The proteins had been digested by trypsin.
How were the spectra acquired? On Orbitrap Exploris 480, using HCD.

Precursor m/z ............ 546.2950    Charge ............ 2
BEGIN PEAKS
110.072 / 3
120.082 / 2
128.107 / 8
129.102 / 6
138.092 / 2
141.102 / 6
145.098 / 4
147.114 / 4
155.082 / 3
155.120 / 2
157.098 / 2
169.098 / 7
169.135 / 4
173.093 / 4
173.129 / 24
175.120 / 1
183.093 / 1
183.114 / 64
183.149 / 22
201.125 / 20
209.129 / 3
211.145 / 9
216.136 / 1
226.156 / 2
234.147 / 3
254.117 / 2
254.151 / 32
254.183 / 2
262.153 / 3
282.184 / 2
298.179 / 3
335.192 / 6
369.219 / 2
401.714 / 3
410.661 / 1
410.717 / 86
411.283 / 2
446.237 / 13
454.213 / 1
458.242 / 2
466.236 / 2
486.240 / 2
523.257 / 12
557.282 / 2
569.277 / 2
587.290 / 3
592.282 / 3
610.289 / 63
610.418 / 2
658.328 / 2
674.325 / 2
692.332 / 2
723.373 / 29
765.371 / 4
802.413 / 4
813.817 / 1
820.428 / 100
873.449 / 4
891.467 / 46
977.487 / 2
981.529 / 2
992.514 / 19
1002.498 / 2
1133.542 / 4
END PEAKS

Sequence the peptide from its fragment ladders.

A neutral mass of 1090.575 Da follows from the precursor at m/z 546.2950 with charge 2+.

y series | from C-terminus | start H2O + H+ (19.018):
y1 147.114: +128.096 = K
y2 234.147: +87.033 = S
y3 335.192: +101.045 = T
y4 466.236: +131.044 = M
y5 523.257: +57.021 = G
y6 610.289: +87.032 = S
y7 723.373: +113.084 = L/I
y8 820.428: +97.055 = P
y9 891.467: +71.039 = A
y10 992.514: +101.047 = T
Gap between the last y ion and the whole peptide (MH+): 99.07 = V

Starting from a proton (1.007), the b series reads from the N-terminus:
b2 201.125: +200.118 = a mass that would fit L/I + S, or T + V
b4 369.219: +168.094 = a mass that would fit A + P

The spectrum is assigned to VTAPISGMTSK, calculated mass 1090.569 Da. The masses do not tell L from I, so that choice is not read from the ladders.

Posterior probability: 0.99
Assigned peaks: {"y1": 147.11, "y2": 234.15, "y3": 335.19, "y4": 466.24, "y5": 523.26, "y6": 610.29, "y7": 723.37, "y8": 820.43, "y8^2": 410.72, "y9": 891.47, "y9^2": 446.24, "y10": 992.51, "b2": 201.13, "b4": 369.22, "y1-H2O": 129.10, "y2-H2O": 216.14, "y6-H2O": 592.28, "y8-H2O": 802.41, "y8-H2O^2": 401.71, "y9-H2O": 873.45, "b2-H2O": 183.11, "b3-H2O": 254.15, "a2": 173.13, "int(AP-CO)": 141.10, "int(TA-CO)": 145.10, "int(TA-H2O)": 155.08, "int(AP)": 169.10, "int(TA)": 173.09, "int(PI-CO)": 183.15, "int(PI)": 211.15, "int(API)": 282.18, "int(PIS)": 298.18, "int(PISGM)": 486.24, "int(PISGMT)": 587.29}